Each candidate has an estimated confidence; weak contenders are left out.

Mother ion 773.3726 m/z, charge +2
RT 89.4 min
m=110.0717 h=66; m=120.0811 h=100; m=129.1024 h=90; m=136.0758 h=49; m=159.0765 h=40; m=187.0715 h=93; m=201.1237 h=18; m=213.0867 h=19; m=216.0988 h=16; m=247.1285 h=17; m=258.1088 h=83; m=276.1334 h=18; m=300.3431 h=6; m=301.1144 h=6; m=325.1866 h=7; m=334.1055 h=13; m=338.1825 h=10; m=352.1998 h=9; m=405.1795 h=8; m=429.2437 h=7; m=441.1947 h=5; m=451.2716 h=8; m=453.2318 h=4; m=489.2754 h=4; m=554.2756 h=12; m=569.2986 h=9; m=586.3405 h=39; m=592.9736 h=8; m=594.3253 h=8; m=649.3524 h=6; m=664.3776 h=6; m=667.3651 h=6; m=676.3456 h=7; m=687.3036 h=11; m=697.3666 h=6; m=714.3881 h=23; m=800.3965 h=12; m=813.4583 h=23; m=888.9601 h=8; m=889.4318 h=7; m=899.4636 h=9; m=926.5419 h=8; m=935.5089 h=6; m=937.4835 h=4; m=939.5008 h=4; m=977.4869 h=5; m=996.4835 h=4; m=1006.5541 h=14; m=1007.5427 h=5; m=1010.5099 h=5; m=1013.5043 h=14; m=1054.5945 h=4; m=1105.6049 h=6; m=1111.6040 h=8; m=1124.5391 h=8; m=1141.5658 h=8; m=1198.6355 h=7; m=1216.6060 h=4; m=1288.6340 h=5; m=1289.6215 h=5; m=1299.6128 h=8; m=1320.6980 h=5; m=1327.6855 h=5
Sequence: DAAFQNVLTHVCLD
Posterior probability: 0.99
Elemental formula: C67H104N18O22S; Calculated monoisotopic mass: 1544.7293 Da; Mass error: +0.9 ppm; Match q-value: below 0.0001; From protein: Outer mitochondrial transmembrane helix translocase (Atad1, Q9D5T0); Organism: Mus musculus; Observed mass: 1544.731 Da; Order not shown by the fragments: D1-A2, L8-C12, L13-D14
Matched peaks: imm(H) = 110.0717, imm(F) = 120.0811, a2 = 159.0765, b2 = 187.0715, y2 = 247.1285, b3 = 258.1088, int(FQ) = 276.1334, int(THV) = 338.1825, int(LTH) = 352.1998, b4 = 405.1795, y7 = 800.3965, y8 = 899.4636, y9-NH3 = 996.4835, y9 = 1013.5043, y10-NH3 = 1124.5391, y10 = 1141.5658, y11 = 1288.6340, b12 = 1299.6128

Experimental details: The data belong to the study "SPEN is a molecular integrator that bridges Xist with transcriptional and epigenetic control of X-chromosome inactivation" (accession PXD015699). Taxonomy: Mus musculus. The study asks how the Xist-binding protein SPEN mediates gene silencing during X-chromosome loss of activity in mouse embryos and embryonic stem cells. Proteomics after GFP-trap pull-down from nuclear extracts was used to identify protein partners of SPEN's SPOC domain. Enzyme: trypsin. The mass spectrometer used was Q Exactive HF-X, with HCD as the fragmentation method.